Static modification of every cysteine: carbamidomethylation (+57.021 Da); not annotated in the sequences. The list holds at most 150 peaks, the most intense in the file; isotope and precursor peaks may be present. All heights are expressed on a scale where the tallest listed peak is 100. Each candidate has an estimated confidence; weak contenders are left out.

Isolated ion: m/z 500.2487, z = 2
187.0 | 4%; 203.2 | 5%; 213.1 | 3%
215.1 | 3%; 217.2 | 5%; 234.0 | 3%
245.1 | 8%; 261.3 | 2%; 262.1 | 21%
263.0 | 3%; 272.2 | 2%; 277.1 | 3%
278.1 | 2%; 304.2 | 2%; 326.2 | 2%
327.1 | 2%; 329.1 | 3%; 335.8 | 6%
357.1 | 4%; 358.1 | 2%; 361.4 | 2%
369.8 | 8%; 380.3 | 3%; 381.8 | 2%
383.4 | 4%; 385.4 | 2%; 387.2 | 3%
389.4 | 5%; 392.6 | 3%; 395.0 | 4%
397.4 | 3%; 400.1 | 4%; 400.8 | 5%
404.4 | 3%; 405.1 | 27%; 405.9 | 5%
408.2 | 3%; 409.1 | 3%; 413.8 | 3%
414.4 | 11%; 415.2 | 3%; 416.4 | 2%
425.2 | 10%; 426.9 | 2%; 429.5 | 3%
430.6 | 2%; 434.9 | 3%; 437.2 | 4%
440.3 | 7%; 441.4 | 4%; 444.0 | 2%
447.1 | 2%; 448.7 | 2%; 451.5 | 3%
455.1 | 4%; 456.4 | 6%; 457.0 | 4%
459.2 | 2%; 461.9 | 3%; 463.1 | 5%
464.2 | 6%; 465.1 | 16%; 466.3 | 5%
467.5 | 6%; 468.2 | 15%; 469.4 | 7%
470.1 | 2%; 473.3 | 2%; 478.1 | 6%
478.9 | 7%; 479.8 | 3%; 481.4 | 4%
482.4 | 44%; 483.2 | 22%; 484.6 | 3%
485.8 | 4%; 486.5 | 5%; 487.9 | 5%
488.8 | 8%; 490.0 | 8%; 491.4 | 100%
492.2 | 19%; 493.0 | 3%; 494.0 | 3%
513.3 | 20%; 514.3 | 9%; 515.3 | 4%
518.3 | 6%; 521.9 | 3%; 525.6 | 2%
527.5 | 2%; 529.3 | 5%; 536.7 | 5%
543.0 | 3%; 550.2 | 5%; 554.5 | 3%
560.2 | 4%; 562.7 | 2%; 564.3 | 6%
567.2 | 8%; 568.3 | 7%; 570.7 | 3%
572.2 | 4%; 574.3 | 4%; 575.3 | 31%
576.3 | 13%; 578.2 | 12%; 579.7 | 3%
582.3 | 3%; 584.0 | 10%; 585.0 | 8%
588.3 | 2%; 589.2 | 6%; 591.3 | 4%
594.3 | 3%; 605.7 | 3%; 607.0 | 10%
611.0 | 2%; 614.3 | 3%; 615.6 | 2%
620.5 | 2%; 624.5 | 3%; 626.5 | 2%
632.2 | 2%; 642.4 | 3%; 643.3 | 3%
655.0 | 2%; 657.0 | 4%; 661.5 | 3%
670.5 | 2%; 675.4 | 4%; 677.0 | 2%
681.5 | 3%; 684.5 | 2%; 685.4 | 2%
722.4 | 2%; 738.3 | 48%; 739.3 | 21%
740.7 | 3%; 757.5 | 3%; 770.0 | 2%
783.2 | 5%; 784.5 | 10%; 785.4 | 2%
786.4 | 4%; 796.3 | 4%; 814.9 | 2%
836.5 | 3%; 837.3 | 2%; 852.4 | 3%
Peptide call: FNYGLTER - fairly confident
Mods: none | Elemental formula: C45H66N12O14 | Calculated monoisotopic mass: 998.4821 Da | Precursor error: +0.7 ppm | Share of listed intensity explained: 39% | Backbone bonds with an ion: 6 of 7 | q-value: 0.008 | Neutral mass: 998.483 Da | Residues whose order the peaks leave open: E7-R8
Fragment annotation: 245.1 = b2-NH3; 262.1 = b2; 304.2 = y2; 405.1 = y3; 425.2 = b3; 465.1 = b4-NH3; 482.4 = b4; 491.4 = parent-H2O^2+; 518.3 = y4; 575.3 = y5; 576.3 = y5 isotope; 578.2 = b5-NH3; 738.3 = y6; 739.3 = y6 isotope; 852.4 = y7

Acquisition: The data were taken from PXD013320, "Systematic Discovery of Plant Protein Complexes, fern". The biological source of the sample is Ceratopteris richardii. Recorded for this sample: run type: fraction series; material: frond extract; extract: native extract, size exclusion chromatography. Digestion enzyme: trypsin. What were the spectra measured on? Orbitrap Fusion. MS2 resolution: low (0.5 m/z tolerance).